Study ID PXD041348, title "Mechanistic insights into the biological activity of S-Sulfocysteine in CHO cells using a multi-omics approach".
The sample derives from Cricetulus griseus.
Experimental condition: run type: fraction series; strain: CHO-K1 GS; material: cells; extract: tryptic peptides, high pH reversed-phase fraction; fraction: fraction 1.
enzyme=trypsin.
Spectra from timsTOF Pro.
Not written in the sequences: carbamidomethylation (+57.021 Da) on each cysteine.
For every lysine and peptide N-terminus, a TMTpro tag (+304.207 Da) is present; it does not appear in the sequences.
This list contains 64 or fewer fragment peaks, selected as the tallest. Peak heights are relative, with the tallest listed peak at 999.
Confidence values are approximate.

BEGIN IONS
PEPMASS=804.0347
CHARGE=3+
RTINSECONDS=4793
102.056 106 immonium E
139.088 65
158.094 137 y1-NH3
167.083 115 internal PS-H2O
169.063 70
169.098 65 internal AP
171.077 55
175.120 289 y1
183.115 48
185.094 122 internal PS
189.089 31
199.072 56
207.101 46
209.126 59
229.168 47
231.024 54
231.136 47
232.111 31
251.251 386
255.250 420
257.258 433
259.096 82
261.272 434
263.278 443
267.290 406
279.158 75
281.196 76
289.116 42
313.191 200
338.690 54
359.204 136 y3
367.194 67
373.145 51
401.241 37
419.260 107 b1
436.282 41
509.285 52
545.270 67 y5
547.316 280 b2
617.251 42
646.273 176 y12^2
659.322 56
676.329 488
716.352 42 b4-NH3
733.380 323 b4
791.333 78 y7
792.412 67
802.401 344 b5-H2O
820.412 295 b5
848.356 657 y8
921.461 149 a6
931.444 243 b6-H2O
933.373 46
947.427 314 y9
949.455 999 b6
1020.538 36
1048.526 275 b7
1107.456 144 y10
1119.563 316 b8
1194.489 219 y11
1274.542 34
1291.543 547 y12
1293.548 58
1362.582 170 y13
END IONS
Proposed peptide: NQEGSEVAPSCVGDMADSPR, confident, 99%
PTMs: only the fixed ones
Precursor error: -1.6 ppm
Share of listed intensity explained: 59%
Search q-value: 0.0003
Measured neutral mass: 2409.082 Da